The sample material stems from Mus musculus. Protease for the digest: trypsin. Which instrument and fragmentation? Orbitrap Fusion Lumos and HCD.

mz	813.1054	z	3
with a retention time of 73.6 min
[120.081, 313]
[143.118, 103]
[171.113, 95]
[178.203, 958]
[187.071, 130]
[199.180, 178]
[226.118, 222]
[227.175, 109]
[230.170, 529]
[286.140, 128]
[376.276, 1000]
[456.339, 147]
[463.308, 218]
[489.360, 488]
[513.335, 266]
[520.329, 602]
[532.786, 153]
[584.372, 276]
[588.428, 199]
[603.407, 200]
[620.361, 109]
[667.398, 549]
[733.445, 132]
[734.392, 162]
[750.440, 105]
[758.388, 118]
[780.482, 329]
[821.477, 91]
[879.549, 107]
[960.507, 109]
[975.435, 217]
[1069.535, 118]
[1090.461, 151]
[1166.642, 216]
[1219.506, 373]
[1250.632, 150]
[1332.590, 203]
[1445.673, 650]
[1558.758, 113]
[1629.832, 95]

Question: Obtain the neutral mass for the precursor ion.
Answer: 2436.294 Da, found by subtracting 1.00728 from the m/z and multiplying the difference by 3.

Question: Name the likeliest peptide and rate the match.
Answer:
  ILEDMRPVDNFDLVLFGSK[TMT6plex]	firm, 99%

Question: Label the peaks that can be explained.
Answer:
mz,ion
376.276,y1+
463.308,y2+
520.329,y3+
667.398,y4+
780.482,y5+
879.549,y6+
227.175,b2+
758.388,b6+
1069.535,b9+
1445.673,b12+
1558.758,b13+
199.180,a2+
120.081,immonium F
230.170,intact tag

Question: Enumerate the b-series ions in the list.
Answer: b2, b6, b9, b12 and b13.

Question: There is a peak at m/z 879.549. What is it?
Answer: The peak at m/z 879.549 is assigned to y6+, which represents the last 6 residues (VLFGSK), charge 1+.

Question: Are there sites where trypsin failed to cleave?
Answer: There are none.